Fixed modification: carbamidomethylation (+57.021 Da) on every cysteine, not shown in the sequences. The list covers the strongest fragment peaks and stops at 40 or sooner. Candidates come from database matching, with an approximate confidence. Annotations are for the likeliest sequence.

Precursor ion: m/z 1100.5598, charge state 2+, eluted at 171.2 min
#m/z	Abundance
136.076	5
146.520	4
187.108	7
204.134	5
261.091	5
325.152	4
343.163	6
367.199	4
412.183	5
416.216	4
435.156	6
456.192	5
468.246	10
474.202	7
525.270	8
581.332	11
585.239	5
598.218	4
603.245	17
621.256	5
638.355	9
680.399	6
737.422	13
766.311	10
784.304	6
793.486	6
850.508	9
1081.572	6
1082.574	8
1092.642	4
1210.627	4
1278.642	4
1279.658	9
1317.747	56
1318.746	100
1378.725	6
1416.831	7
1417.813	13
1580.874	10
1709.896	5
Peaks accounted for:
204.134 y2
367.199 y3
468.246 y4
581.332 y5
680.399 y6
793.486 y7
1317.747 y12
187.108 b2
621.256 b6
343.163 b4-H2O
474.202 b5-H2O
603.245 b6-H2O
766.311 b7-H2O
412.183 int. PEGQ
435.156 int. SSME
525.270 int. PEGQI
638.355 int. PEGQIL
136.076 immonium Y
Plausible peptides:
- SVSSMEYVPEGQILVITYGK (confidence 99%)
Mods: none
Molecular formula: C99H158N22O32S
Calculated mass: 2199.1133 Da
Precursor mass error: -3.8 ppm
Share of listed intensity explained: 44%
Cleavages seen: 9 of 19
Source protein: Serine-threonine kinase receptor-associated protein (STRAP, Q5ZL33)
Organism: Gallus gallus
Observed mass: 2199.105 Da
Termini: one end was not made by the enzyme
Order not shown by the fragments: S1-V2, S3-E6, Y7-V8, P9-I13, G19-K20

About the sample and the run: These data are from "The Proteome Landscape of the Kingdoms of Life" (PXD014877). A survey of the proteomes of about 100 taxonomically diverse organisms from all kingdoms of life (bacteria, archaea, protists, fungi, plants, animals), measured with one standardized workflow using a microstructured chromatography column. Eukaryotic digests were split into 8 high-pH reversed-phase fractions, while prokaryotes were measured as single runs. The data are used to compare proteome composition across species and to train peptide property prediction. Digest: trypsin. MS/MS on Q Exactive, fragmentation by HCD.